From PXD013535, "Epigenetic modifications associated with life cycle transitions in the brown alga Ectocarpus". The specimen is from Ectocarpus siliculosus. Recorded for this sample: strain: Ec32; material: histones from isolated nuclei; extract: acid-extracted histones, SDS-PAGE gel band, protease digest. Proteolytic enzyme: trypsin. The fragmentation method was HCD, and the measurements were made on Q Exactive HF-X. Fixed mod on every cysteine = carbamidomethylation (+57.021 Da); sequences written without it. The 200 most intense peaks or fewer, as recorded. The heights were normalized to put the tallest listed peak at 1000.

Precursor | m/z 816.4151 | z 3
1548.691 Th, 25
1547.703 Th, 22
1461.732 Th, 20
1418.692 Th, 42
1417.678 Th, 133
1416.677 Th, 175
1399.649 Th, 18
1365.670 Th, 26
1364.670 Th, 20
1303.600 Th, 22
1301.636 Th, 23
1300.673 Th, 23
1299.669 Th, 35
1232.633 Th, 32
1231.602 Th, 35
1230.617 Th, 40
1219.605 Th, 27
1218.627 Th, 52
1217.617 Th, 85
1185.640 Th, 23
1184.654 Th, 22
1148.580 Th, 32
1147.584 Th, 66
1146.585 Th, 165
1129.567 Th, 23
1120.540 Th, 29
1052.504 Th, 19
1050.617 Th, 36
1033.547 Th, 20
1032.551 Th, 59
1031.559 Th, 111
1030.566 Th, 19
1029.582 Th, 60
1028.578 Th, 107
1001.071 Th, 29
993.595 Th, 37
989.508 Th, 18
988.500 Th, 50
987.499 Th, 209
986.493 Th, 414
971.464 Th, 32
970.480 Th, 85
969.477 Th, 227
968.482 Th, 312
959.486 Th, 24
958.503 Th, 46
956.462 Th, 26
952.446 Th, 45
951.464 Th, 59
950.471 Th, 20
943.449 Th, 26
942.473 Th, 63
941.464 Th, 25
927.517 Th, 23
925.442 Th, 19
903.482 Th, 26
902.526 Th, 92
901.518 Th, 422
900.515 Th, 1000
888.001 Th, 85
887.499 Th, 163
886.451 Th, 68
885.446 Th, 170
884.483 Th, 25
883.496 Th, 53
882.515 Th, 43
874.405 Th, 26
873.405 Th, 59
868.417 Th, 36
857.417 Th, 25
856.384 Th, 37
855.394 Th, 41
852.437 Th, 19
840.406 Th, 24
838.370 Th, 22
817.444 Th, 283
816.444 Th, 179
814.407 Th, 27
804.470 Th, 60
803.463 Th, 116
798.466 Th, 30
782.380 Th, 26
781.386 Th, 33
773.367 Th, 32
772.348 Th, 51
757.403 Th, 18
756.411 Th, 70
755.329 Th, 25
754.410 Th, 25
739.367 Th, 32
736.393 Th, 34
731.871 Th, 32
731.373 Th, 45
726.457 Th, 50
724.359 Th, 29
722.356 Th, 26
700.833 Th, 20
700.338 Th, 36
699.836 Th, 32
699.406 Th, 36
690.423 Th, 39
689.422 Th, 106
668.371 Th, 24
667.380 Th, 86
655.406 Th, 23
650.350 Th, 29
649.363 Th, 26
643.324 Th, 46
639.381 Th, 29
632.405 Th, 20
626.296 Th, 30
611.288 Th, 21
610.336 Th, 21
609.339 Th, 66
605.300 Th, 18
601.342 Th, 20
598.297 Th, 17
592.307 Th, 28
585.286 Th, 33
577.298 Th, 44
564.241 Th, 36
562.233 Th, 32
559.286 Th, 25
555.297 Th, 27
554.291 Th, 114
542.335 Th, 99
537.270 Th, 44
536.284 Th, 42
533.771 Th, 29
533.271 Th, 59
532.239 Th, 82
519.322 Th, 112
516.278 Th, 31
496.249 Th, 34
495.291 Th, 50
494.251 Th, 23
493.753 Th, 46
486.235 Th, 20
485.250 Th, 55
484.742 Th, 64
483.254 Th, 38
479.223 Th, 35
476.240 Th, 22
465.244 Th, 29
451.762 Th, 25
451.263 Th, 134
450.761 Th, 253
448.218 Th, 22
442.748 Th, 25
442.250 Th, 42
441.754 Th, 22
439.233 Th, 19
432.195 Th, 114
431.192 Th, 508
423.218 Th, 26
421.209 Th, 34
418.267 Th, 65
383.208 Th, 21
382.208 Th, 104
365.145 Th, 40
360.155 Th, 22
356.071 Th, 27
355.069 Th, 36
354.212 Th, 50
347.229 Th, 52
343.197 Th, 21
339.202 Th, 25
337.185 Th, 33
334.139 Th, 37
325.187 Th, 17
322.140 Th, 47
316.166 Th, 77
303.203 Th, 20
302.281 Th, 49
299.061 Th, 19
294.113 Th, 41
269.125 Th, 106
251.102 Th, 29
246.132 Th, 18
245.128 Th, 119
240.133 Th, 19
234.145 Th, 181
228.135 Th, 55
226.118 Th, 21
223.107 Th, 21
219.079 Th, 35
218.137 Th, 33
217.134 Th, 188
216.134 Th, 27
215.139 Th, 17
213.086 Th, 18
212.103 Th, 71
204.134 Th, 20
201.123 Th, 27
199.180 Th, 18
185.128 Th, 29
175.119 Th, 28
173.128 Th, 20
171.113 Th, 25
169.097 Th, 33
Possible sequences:
#1 LPGNLNFETPFADMPNGLTAISK (98%)
Molecular formula: C110H171N27O34S
Monoisotopic mass: 2446.2202 Da
Error: +1.3 ppm
Explained intensity: 61%
Source protein: Chlorophyll binding protein (LHC, D7FKU4)
Location: 99-121
Species: Ectocarpus siliculosus
Precursor neutral mass: 2446.223 Da
Residues the ladder does not order: L1-N4, P10-F11, G17-T19, S22-K23
Interpreted peaks: internal-GL at 171.113, internal-AI at 185.128, y4-NH3++ at 201.123, internal-PN at 212.103, internal-LT at 215.139, y2-H2O+ at 216.134, internal-PF-CO at 217.134, internal-PF-CO 13C at 218.137, internal-NL at 228.135, y2+ at 234.145, internal-PF at 245.128, internal-PF 13C at 246.132, internal-PGN at 269.125, internal-PFA at 316.166, internal-FAD at 334.139, internal-GLTA at 343.197, y3+ at 347.229, a4+ at 354.212, b4+ at 382.208, b4+ 13C at 383.208, y4+ at 418.267, internal-PFAD at 431.192, internal-PFAD 13C at 432.195, y9-H2O++ at 441.754, y9-NH3++ at 442.250, y9-NH3++ 13C at 442.748, y9++ at 450.761, y9++ 13C at 451.263, y9++ 13C2 at 451.762, internal-PNGLT at 483.254, b5+ at 495.291, internal-PGNLN at 496.249, y10++ at 516.278, internal-PNGLTA at 554.291, internal-PNGLTA 13C at 555.297, internal-PFADM at 562.233, b6-NH3+ at 592.307, b6+ at 609.339, internal-PGNLNF at 643.324, y7+ at 689.422, y7+ 13C at 690.423, y14++ at 731.373, y14++ 13C at 731.871, b7+ at 756.411, y8+ at 803.463, y8+ 13C at 804.470, b8-NH3+ at 868.417, y9-NH3+ at 883.496, b8+ at 885.446, b8+ 13C at 886.451, y9+ at 900.515, y9+ 13C at 901.518, y9+ 13C2 at 902.526, a9+ at 958.503, b9-H2O+ at 968.482, b9-H2O+ 13C at 969.477, b9-H2O+ 13C2 at 970.480, b9+ at 986.493, b9+ 13C at 987.499, b9+ 13C2 at 988.500, b9+ 13C3 at 989.508, y10+ at 1031.559, y11+ at 1146.585, y11+ 13C at 1147.584, y11+ 13C2 at 1148.580, y12+ at 1217.617, y12+ 13C at 1218.627, b11+ at 1230.617, b13-NH3+ at 1399.649, b13+ at 1416.677, b13+ 13C at 1417.678, b13+ 13C2 at 1418.692, y14+ at 1461.732